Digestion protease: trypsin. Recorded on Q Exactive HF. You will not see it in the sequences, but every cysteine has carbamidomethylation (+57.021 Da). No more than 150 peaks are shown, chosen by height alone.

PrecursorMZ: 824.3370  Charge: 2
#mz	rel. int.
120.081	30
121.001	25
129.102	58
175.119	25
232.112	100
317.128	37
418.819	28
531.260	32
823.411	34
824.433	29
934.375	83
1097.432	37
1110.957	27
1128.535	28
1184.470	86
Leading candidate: CVGFSYGGCEGNANR
ID confidence: 90%
Modified residues: only the fixed ones
Mass error: +1.7 ppm
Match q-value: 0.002
Fragment assignments: 175.119: y1; 531.260: y5; 934.375: y9; 1097.432: y10; 1184.470: y11; 317.128: b3; 232.112: a2; 120.081: immonium F